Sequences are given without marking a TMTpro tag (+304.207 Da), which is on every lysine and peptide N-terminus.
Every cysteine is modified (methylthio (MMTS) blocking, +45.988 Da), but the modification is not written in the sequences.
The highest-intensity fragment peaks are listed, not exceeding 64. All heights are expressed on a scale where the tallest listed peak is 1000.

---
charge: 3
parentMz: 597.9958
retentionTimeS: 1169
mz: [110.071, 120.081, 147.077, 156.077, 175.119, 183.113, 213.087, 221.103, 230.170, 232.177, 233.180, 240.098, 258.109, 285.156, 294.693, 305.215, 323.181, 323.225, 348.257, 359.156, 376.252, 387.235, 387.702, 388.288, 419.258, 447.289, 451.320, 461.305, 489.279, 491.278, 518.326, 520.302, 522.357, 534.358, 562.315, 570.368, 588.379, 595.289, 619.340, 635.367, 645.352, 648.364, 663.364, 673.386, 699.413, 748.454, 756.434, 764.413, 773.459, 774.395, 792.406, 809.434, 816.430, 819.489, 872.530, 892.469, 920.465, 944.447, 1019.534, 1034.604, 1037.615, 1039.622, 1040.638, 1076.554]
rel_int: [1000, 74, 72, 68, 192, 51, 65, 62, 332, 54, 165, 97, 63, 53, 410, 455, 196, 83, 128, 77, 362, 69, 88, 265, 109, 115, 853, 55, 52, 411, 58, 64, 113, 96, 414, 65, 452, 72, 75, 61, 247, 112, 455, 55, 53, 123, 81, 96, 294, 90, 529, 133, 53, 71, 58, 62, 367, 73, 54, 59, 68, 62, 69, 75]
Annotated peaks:
ion	m/z
imm. H	110.071
int. EQ-H2O	240.098
int. EQ	258.109
int. QVG	285.156
y2++	294.693
intact tag	305.215
a1+	348.257
int. TEQ	359.156
b1+	376.252
y4++	387.235
y1+	451.320
b2+	491.278
b3+	562.315
y2-H2O+	570.368
y2+	588.379
a4+	635.367
b4-H2O+	645.352
b4+	663.364
y3-NH3+	699.413
y4-NH3+	756.434
a5+	764.413
y4+	773.459
b5-H2O+	774.395
b5+	792.406
y5+	872.530
a6+	892.469
b6+	920.465
b7+	1019.534
b8+	1076.554
Proposed sequence: ADATEQVGQHK
Confidence: very strong
Modifications: only the fixed ones | Elemental formula: C64[13C]14H128N18[15N]4O25 | Share of listed intensity explained: 68% | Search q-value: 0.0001 | Protein: Apoptosis inhibitor 5 (API5, Q9BZZ5) | Protein positions: 15-25 | Taxon: Homo sapiens | Order not fixed by the main ion series: none

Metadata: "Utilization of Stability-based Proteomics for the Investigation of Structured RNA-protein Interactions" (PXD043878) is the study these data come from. The sample is from Homo sapiens. Sample details: strain: LNCaP; material: nuclear lysate. Digestion of the proteins employed trypsin. How were the spectra acquired? On Orbitrap Exploris 480, using HCD.